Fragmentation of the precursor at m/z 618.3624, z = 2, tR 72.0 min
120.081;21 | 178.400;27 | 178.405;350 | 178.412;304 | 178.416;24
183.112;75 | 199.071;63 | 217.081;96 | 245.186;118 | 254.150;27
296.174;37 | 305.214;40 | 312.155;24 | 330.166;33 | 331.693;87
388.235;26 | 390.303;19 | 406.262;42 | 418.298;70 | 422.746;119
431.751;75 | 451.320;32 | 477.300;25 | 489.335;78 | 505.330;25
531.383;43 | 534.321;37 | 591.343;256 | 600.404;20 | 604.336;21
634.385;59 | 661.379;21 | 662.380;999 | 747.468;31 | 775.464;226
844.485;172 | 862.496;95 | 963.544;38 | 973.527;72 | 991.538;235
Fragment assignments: y2 +LL (245.186) | b1 +(+304.21)-T (406.262) | b2 +A (477.300) | b3 +G (534.321) | b4 +G (591.343) | b5 +A (662.380) | b6 +I (775.464) | b7 +S (862.496) | b8 +E (991.538) | b7-H2O (844.485) | b8-H2O (973.527) | a5 (634.385) | a6 (747.468) | a8 (963.544) | int SE-H2O (199.071) | int SE (217.081) | int ISE-H2O (312.155) | int ISE (330.166) | intact tag (305.214)
Sequence: (+304.21)-TAGGAISELL [99%]
Explained intensity: 64%
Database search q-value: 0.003
From protein: Retinoblastoma-binding protein 5 (RBBP5, Q15291)
Residues: 529-538
Organism: Homo sapiens
Observed mass: 1234.710 Da
Termini: one end was not made by the enzyme
Residues the ladder does not order: none

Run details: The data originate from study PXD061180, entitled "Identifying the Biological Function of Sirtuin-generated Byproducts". The sample originates from Homo sapiens. Sample details: strain: HCT116; material: cell lysate; extract: soluble fraction after 48-58 °C heat gradient; multiplexed treatments: water control, O-acetyl-ADP-ribose, ADP-ribose, nicotinamide, NAD, AMP (1 mM each). Protease: trypsin. Mass spectrometer: Orbitrap Fusion Lumos. Fragmentation method: HCD.